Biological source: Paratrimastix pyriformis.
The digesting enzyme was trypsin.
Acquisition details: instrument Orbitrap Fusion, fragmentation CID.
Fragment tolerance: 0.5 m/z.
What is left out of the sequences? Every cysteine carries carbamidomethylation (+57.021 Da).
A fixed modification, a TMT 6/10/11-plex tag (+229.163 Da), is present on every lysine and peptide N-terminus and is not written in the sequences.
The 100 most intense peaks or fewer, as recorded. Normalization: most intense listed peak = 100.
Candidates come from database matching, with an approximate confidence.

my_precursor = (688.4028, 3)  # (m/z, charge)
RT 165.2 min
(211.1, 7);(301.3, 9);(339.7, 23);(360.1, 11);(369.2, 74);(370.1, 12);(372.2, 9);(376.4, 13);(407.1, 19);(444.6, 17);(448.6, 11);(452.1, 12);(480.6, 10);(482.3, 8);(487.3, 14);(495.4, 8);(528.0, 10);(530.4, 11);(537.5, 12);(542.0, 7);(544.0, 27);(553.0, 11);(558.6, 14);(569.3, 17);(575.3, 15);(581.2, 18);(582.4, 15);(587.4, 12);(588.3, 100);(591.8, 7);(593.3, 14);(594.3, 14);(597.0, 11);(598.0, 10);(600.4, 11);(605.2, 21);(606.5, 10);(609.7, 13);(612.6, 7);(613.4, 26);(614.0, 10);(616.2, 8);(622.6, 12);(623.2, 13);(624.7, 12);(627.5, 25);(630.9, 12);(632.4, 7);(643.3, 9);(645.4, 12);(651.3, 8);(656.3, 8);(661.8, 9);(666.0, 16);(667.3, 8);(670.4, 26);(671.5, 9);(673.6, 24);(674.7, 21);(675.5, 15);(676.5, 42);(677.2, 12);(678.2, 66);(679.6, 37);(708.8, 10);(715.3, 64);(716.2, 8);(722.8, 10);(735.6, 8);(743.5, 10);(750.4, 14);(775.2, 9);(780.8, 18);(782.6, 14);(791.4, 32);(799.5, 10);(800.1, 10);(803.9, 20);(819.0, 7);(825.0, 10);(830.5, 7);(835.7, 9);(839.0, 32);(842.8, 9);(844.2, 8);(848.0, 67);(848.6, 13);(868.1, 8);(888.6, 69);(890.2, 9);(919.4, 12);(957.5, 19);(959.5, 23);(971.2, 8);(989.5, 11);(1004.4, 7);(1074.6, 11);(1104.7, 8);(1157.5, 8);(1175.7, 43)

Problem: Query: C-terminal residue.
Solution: R, that is, arginine.

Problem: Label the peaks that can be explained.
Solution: 369.2 -> y3, 370.1 -> y3 iso1, 444.6 -> y8²⁺, 482.3 -> y4, 553.0 -> y10²⁺, 581.2 -> y5, 588.3 -> b9²⁺, 616.2 -> a4, 678.2 -> y6, 715.3 -> b5, 716.2 -> b5 iso1, 791.4 -> y7 or b13²⁺, 839.0 -> b14-H2O²⁺, 848.0 -> b14²⁺, 888.6 -> y8, 959.5 -> b7, 989.5 -> y9, 1074.6 -> b8, 1104.7 -> y10, 1175.7 -> b9

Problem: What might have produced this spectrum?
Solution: LLGMAPFDTPLPVLPPR
Confidence: confident